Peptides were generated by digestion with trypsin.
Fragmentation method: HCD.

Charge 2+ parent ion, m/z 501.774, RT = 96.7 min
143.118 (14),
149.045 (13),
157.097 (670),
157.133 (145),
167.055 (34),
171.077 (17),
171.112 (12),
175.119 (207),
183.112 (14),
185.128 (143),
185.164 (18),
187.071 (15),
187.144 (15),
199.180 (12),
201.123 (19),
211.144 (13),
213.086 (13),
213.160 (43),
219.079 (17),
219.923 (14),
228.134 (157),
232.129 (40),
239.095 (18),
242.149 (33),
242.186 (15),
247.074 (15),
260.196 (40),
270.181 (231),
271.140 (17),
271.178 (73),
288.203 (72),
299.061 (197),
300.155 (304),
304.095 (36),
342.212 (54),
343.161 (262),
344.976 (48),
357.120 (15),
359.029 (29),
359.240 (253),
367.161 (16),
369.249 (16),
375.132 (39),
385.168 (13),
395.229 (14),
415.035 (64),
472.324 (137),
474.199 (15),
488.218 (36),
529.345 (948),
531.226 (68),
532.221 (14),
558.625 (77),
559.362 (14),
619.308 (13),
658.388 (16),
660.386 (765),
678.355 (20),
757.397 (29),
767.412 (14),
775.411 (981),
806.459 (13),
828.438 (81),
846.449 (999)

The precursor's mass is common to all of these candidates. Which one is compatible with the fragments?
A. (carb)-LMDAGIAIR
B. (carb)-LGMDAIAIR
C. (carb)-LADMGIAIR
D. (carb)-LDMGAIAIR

The answer is C.

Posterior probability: 0.99
Labelled peaks:
m/z 143.118: int. GI-CO
m/z 157.097: b1
m/z 157.133: int. IA-CO
m/z 171.112: int. GI
m/z 175.119: y1
m/z 185.128: int. IA
m/z 187.071: int. AD
m/z 219.079: int. DM-CO
m/z 228.134: b2
m/z 242.149: int. GIA
m/z 247.074: int. DM
m/z 271.178: y2-NH3
m/z 288.203: y2
m/z 304.095: int. DMG
m/z 342.212: y3-NH3
m/z 343.161: b3
m/z 359.240: y3
m/z 375.132: int. ADMG
m/z 472.324: y4
m/z 474.199: b4
m/z 529.345: y5
m/z 531.226: b5
m/z 660.386: y6
m/z 757.397: y7-H2O
m/z 775.411: y7
m/z 846.449: y8